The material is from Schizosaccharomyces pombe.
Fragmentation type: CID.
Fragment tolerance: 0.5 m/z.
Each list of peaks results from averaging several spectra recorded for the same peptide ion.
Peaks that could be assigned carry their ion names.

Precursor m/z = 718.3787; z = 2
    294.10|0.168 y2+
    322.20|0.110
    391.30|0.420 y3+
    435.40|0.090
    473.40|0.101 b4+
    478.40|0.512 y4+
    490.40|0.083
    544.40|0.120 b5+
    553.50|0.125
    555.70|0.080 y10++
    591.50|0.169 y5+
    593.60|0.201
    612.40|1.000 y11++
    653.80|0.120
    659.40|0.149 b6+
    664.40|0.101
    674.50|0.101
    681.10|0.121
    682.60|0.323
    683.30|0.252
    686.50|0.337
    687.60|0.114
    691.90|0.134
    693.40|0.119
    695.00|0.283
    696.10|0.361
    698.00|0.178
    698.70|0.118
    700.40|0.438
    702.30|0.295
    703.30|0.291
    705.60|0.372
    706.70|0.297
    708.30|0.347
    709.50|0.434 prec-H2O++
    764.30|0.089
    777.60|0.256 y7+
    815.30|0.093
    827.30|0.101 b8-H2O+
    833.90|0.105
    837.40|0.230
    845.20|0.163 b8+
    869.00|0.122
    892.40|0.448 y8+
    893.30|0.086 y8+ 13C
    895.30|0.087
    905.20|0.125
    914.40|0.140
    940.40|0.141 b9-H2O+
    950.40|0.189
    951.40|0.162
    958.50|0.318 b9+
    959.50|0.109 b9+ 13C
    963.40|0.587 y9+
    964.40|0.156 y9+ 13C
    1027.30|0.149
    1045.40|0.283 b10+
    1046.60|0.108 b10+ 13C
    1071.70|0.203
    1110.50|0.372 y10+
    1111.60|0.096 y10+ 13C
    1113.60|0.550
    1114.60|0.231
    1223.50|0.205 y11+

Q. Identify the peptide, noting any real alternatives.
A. {"VLLM[+15.9949]ADGELSPFK": "very strong, 99%"}

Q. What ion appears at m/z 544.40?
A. The peak at m/z 544.40 is assigned to b5+, which represents the first 5 residues (VLLMA), charge 1+.

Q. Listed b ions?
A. b4, b5, b6, b8, b9 and b10.

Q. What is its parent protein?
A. Sister chromatid cohesion protein pds5 (pds5, Q9HFF5), residues 852 to 864.

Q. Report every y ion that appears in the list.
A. y2, y3, y4, y5, y7, y8, y9, y10 and y11.